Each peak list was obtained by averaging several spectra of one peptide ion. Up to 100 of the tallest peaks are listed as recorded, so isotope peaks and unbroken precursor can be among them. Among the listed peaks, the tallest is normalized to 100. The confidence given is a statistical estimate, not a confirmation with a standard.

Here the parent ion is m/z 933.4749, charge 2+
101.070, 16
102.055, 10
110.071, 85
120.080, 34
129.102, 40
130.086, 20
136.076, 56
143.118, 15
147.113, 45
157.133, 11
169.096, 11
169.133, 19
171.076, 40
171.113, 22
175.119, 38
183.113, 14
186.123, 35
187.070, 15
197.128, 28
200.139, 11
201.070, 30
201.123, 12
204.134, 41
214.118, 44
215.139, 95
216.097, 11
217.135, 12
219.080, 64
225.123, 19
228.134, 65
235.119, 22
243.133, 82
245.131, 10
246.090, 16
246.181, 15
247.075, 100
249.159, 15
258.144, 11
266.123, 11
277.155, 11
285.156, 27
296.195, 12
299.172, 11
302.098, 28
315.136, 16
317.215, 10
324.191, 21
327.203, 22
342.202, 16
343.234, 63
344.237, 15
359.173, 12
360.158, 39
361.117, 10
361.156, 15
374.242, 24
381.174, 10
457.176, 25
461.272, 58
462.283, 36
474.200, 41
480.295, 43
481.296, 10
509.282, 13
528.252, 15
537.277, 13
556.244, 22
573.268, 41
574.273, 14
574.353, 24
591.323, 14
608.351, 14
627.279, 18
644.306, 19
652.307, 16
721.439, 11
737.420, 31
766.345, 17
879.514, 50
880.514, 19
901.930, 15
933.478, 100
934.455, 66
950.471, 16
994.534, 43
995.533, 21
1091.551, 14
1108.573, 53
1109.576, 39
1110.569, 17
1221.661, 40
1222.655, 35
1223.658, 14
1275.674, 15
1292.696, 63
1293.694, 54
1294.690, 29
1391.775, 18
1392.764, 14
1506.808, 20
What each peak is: 147.11 -> y1 +K, 246.18 -> y2 +V, 343.23 -> y3 +P, 480.30 -> y4 +H, 608.35 -> y5 +Q, 721.44 -> y6 +L, 879.51 -> y8 +GT, 994.53 -> y9 +N[+0.9840], 1108.57 -> y10 +N, 1221.66 -> y11 +L, 1292.70 -> y12 +A, 1391.78 -> y13 +V, 1506.81 -> y14 +N[+0.9840], 247.08 -> b2 +N[+0.9840]M, 360.16 -> b3 +I, 129.10 -> y1-H2O, 130.09 -> y1-NH3, 462.28 -> y4-H2O, 591.32 -> y5-NH3, 1091.55 -> y10-NH3, 1275.67 -> y12-NH3, 457.18 -> b4-H2O, 556.24 -> b5-H2O, 627.28 -> b6-H2O, 219.08 -> a2, 933.48 -> parent++, 299.17 -> int. ALN, 101.07 -> imm. Q, 110.07 -> imm. H, 344.24 -> y3 13C, 361.16 -> b3 13C, 481.30 -> y4 13C, 880.51 -> y8 13C, 995.53 -> y9 13C, 1109.58 -> y10 13C, 1110.57 -> y10 13C2, 1222.66 -> y11 13C, 1223.66 -> y11 13C2, 1293.69 -> y12 13C, 1294.69 -> y12 13C2, 1392.76 -> y13 13C
Possible identities: {"N[+0.9840]MIN[+0.9840]VALNN[+0.9840]GTLQHPVK": "95%"}
Mods: deamidation on N1, deamidation on N4 and deamidation on N9; Elemental formula: C80H132N22O27S; Calculated monoisotopic mass: 1864.9353 Da; Share of listed intensity explained: 48%; Bonds covered: 14 of 16; Protein: Small ribosomal subunit protein uS5 (rpsE, P0A7W1); Location: 70-86; Protein's organism: Escherichia coli

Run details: This sample is of Escherichia coli origin. Fragmentation: HCD.